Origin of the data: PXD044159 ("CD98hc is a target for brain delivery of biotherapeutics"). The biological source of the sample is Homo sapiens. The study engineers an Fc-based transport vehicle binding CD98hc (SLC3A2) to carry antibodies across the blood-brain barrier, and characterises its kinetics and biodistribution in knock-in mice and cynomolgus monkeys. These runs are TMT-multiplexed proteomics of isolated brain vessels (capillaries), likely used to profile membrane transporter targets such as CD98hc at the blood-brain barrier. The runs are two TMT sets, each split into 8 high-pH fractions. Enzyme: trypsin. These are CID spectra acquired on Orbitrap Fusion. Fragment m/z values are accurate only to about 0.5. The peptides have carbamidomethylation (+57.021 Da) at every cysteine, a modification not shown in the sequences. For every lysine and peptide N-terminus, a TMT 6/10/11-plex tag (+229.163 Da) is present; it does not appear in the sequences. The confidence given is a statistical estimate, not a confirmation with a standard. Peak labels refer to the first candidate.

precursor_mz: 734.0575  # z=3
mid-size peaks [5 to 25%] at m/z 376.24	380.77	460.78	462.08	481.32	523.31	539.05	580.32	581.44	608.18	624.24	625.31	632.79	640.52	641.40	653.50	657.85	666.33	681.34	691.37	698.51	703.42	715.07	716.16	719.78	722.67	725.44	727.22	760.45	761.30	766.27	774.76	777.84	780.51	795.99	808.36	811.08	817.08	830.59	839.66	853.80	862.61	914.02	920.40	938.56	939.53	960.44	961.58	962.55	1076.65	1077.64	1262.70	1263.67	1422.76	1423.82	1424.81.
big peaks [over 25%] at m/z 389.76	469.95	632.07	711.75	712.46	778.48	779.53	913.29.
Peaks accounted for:
376.24  y(1)
389.76  y(5) 2+
469.95  y(6) 2+
481.32  b(6) 2+
523.31  y(2)
539.05  b(7) 2+
580.32  y(3)
581.44  y(3) iso1
632.07  b(8) 2+
681.34  y(4)
698.51  b(4)-NH3
711.75  b(9) 2+
760.45  b(10) 2+ or y(5)-H2O
778.48  y(5)
779.53  y(5) iso1
808.36  y(11) 2+
811.08  b(11) 2+
830.59  b(12)-H2O 2+
839.66  b(12) 2+
862.61  b(5)
913.29  b(13) 2+
920.40  y(6)-H2O
938.56  y(6)
939.53  y(6) iso1
961.58  b(6)
962.55  b(6) iso1
1076.65  b(7)
1077.64  b(7) iso1
1262.70  b(8)
1263.67  b(8) iso1
1422.76  b(9)
First choice: RSIQ[Deamidated]FVDWCPTGFK (probable) or R[Deamidated]SIQFVDWCPTGFK (outside chance)
Modified residues: deamidation on Q4 | Molecular formula: C96[13C]8H156N22[15N]2O26S | Intensity explained: 63% | Bond coverage: 10 of 13 | Measured neutral mass: 2199.151 Da